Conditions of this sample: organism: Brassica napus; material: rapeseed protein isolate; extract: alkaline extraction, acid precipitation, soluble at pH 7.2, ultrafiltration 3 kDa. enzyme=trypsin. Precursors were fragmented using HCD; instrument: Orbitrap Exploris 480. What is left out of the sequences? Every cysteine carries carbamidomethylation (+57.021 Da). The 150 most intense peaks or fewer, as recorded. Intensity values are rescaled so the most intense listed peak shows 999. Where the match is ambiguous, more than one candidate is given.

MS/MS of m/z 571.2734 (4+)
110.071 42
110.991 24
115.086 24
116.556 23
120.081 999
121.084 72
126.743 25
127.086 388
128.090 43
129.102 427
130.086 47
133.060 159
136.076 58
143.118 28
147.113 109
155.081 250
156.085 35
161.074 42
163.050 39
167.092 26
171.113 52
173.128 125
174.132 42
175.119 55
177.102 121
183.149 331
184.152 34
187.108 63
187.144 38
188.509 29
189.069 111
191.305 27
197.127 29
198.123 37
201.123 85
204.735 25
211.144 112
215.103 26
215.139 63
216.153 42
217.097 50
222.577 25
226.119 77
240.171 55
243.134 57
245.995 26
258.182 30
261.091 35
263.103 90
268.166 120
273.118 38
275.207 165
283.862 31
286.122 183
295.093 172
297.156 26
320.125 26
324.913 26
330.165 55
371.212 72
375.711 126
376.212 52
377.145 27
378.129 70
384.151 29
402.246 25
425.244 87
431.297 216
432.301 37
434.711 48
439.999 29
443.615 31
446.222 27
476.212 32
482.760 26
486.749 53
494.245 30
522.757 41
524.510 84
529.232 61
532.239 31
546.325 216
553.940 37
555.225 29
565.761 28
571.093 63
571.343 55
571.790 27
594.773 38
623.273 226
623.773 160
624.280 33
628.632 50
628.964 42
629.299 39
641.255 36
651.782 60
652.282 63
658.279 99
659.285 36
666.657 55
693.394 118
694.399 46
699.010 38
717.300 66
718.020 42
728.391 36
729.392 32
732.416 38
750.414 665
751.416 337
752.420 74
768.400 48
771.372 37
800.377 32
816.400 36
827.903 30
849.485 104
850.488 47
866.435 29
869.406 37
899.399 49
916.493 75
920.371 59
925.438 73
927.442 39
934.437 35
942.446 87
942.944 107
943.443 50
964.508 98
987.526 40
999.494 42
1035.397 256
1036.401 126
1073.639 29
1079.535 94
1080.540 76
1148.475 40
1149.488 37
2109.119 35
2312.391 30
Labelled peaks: 120.081 imm F, 121.084 imm F iso1, 129.102 y1-18, 130.086 y1-17, 147.113 y1, 161.074 a2, 189.069 b2, 216.153 y4^2, 258.182 y2-17, 268.166 GPL internal, 275.207 y2, 286.122 b3, 320.125 GFD internal, 375.711 y7^2, 376.212 y7^2 iso1, 377.145 GFDG internal, 378.129 FDD internal, 425.244 y8^2, 431.297 y4, 432.301 y4 iso1, 482.760 y9^2, 546.325 y5, 628.632 y18^3, 628.964 y18^3 iso1, 629.299 y18^3 iso2, 693.394 y6, 694.399 y6 iso1, 717.300 b14^2, 750.414 y7, 751.416 y7 iso1, 752.420 y7 iso2, 827.903 y15^2, 849.485 y8, 850.488 y8 iso1, 927.442 b10, 942.446 y18^2, 942.944 y18^2 iso1, 943.443 y18^2 iso2, 964.508 y9, 1079.535 y10, 1080.540 y10 iso1
Best match: MGPLGGDKGNEFDDVGFDGVKK (0.99)
Modified residues: none
Molecular formula: C99H152N26O34S
Monoisotopic mass: 2281.0685 Da
Matched intensity: 47%
Cleavages seen: 14 of 21
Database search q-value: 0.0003
Precursor neutral mass: 2281.064 Da
Order taken from the database: M1-G2, G5-D7, K8-N10, E11-F12, G19-V20